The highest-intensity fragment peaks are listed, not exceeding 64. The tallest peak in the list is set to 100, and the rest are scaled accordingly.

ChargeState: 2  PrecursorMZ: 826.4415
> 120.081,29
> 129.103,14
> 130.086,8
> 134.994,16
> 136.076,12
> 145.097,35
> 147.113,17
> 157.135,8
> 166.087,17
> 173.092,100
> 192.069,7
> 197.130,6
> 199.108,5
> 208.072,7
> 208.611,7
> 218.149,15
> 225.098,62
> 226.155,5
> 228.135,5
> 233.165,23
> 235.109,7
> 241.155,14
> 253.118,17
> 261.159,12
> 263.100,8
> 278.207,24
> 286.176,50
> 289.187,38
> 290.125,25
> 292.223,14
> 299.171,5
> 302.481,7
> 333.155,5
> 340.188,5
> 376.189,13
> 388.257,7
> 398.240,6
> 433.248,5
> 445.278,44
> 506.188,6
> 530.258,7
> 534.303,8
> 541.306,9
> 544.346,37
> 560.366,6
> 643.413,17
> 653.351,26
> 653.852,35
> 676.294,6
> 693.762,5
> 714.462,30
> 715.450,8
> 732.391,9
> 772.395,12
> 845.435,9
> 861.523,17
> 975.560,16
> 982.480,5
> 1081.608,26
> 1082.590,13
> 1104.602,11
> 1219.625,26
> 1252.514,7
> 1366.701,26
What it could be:
#1 TAIFDENFAVVGVAAK - 0.99
PTMs: none | Molecular formula: C76H118N18O23 | Mass error: +4.1 ppm | Intensity explained: 56% | Protein: Large ribosomal subunit protein bL25 (rplY, A0A2Z6AW43) | Cleavage: one end was not made by the enzyme
Annotation: b2 = 173.092, b3 = 286.176, y5 = 445.278, y3 = 289.187, y6 = 544.346, a2 = 145.097, immonium F = 120.081, y13 = 1366.701, y12 = 1219.625, internal IF-CO = 233.165, y9 = 861.523, y7 = 643.413, y1 = 147.113, y10 = 975.560, y2 = 218.149, y1-H2O = 129.103, internal IFD = 376.189, internal IF = 261.159, y11 = 1104.602, y1-NH3 = 130.086, internal FD = 263.100, b5-H2O = 530.258, internal FD-CO = 235.109, y4 = 388.257, internal FDEN = 506.188, b4 = 433.248, internal GVA = 228.135, internal NFA = 333.155, internal GVAA = 299.171

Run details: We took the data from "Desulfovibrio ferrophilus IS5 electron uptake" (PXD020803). This sample is of Desulfovibrio ferrophilus origin. Sample conditions: strain: IS5; material: whole cells. Proteins were proteolysed with trypsin. MS used: Q Exactive HF.